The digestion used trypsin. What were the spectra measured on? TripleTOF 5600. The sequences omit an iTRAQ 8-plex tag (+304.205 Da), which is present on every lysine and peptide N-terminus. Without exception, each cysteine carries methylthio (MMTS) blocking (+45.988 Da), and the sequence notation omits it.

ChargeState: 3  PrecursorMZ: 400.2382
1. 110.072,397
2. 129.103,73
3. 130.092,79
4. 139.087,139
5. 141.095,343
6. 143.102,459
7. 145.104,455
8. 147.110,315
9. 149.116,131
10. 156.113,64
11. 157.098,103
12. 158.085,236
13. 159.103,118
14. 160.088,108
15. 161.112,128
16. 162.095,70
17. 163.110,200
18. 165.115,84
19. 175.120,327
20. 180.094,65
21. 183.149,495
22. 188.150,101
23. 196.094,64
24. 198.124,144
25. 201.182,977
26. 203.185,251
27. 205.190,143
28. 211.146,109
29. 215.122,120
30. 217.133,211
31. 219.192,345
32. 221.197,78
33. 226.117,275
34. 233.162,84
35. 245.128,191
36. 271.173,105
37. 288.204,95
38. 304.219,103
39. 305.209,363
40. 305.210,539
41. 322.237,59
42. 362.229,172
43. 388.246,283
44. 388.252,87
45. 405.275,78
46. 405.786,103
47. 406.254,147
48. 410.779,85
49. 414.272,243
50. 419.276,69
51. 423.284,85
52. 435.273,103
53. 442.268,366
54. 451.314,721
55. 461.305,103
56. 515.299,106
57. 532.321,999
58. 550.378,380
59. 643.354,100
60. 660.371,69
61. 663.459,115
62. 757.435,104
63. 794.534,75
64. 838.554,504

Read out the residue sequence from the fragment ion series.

The precursor at m/z 400.2382, charge 3+, has a neutral mass of 1197.693 Da.

y series, C-terminal residue first, counted from water plus a proton (19.018):
y1 175.120: +156.102 = R
y2 288.204: +113.084 = L/I
y3 435.273: +147.069 = F
y4 532.321: +97.048 = P
y5 660.371: +128.050 = Q
y6 757.435: +97.064 = P
The whole peptide (MH+) lies 441.27 above the last y ion, matching H with the terminal +304.21

Result: HPQPFLR, 1197.693 Da (calculated). The mass differences alone cannot distinguish L from I.

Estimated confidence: 0.99
Ions assigned: 110.072 = Imm-H | 175.120 = y1 | 271.173 = y2-17 | 288.204 = y2 | 305.210 = cleaved tag | 414.272 = a1 | 435.273 = y3 | 442.268 = b1 | 515.299 = y4-17 | 532.321 = y4 | 643.354 = y5-17 | 660.371 = y5 | 757.435 = y6